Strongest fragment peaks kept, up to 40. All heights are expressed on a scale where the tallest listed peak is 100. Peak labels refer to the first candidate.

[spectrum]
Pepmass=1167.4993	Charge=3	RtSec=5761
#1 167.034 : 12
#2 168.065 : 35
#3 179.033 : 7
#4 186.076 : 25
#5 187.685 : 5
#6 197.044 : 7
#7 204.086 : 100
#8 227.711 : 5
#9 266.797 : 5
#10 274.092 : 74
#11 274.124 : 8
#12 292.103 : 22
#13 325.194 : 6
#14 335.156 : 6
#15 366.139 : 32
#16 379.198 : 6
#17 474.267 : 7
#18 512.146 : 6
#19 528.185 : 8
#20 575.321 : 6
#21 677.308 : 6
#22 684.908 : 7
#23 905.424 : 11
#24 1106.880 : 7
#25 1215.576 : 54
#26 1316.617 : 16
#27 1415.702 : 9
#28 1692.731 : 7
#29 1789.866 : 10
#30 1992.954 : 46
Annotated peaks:
| m/z | ion |
|---|---|
| 204.09 | ox HexNAc |
| 274.09 | ox NeuAc-H2O |
| 1215.58 | y10 |
| 1992.95 | Y1 |
| 168.07 | ox HexNAc-2H2O |
| 366.14 | ox HexHexNAc |
| 186.08 | ox HexNAc-H2O |
| 292.10 | ox NeuAc |
| 1316.62 | y11 |
| 905.42 | y7 |
| 1789.87 | Y0 |
| 1415.70 | y12 |
| 528.19 | ox Hex2HexNAc |
| 474.27 | b4 |
| 677.31 | y5 |
| 575.32 | b5 |
Call: FLN(HexNAc3Hex5NeuAc1)VTPNVEVNVEC(cam)R (good)
Modifications: an N-glycan of composition HexNAc3Hex5NeuAc1 on N3 and carbamidomethylation on C14
Molecular formula: C142H230N26O73S
Monoisotopic mass: 3499.4805 Da
Cleavages seen: 5 of 14
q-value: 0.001
Source protein: Sodium/potassium-transporting ATPase subunit beta-2 (ATP1B2, P14415)
Protein positions: 248-262
Protein's organism: Homo sapiens

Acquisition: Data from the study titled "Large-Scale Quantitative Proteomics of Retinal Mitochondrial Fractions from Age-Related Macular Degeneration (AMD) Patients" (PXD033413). The specimen is from Homo sapiens. Recorded for this sample: material: retinal pigment epithelium, organelle-enriched fraction; clinical group: early AMD (Minnesota Grading System stage 2). Enzymatic digestion was performed using trypsin. Measured on Orbitrap Fusion Lumos.